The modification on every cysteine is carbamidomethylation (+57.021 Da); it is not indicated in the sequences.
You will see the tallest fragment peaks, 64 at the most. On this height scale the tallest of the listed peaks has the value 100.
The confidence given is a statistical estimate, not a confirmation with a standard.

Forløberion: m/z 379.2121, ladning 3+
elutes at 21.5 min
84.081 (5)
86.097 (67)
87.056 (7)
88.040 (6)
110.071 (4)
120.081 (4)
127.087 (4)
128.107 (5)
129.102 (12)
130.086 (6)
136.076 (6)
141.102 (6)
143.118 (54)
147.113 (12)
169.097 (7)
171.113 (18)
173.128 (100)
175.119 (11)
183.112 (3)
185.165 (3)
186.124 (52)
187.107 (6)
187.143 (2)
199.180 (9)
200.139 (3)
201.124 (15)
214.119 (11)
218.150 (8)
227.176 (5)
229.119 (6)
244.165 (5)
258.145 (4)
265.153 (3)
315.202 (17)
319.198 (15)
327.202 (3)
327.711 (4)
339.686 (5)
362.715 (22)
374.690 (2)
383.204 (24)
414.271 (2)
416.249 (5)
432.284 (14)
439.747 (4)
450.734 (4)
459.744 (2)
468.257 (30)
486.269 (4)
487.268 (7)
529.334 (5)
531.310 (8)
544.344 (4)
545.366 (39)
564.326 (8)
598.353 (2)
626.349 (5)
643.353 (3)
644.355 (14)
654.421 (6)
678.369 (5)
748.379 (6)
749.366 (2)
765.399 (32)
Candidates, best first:
1. SIGISNFNKR (uncertain, 50%)
2. SIGLSNFNKR (uncertain, 50%)
Measured neutral mass: 1134.614 Da
Peak assignments for the first candidate: K-NH3 immonium = 84.08; L/I immonium = 86.10; N immonium = 87.06; F immonium = 120.08; IG-CO internal = 143.12; IG internal = 171.11; a2 = 173.13; y1 = 175.12; b2-H2O = 183.11; b2 = 201.12; b3 = 258.15; y5^2+ = 339.69; y6-NH3^2+ = 374.69; y6^2+ = 383.20; y7^2+ = 439.75; y8-NH3^2+ = 459.74; y8^2+ = 468.26; y4 = 564.33; y5 = 678.37; y6-NH3 = 748.38; y6 = 765.40

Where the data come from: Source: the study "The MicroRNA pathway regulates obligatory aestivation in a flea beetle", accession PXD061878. Sample species: Psylliodes chrysocephalus. Experimental condition: material: whole body, adult females (pool of 4). The protease used was trypsin. Instrument: Q Exactive, HCD.